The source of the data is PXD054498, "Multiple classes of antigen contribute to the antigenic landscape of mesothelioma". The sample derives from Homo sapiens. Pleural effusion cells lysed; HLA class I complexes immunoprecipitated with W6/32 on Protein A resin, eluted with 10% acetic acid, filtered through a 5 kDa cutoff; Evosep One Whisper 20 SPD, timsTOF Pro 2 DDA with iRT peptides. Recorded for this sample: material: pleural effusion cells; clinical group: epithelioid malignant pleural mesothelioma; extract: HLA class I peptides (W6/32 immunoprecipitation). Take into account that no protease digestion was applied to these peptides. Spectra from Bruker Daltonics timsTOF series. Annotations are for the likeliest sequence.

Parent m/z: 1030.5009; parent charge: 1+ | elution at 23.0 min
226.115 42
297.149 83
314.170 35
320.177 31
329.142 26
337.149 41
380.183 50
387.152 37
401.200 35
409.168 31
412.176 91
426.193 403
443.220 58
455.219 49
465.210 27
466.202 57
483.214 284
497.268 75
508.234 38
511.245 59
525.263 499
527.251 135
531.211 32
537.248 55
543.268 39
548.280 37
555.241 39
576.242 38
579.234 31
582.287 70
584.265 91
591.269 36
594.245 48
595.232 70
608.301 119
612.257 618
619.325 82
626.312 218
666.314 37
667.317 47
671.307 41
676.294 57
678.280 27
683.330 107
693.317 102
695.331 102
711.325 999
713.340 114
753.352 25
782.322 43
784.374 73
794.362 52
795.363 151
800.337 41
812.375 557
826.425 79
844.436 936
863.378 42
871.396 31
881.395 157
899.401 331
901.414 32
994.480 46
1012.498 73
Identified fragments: 320.177 y3+ | 548.280 y5+ | 619.325 y6+ | 844.436 y8+ | 412.176 b4+ | 483.214 b5+ | 612.257 b6+ | 711.325 b7+ | 812.375 b8+ | 899.401 b9+ | 826.425 y8-H2O+ | 465.210 b5-H2O+ | 594.245 b6-H2O+ | 595.232 b6-NH3+ | 693.317 b7-H2O+ | 794.362 b8-H2O+ | 881.395 b9-H2O+ | 455.219 a5+ | 584.265 a6+ | 683.330 a7+ | 784.374 a8+ | 871.396 a9+ | 1012.498 p-H2O+ | 226.115 int. PQ | 297.149 int. PQA | 329.142 int. QAE | 401.200 int. AEVT | 426.193 int. EPQA | 525.263 int. PQAEV | 626.312 int. PQAEVT
Proposed peptide: GEPQAEVTSL - high, 99%
Modifications: none; Elemental formula: C43H71N11O18; Monoisotopic mass: 1029.4979 Da; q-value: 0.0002; Source protein: Butyrophilin subfamily 3 member A3 (BTN3A3, O00478); Protein positions: 545-554; Measured neutral mass: 1029.494 Da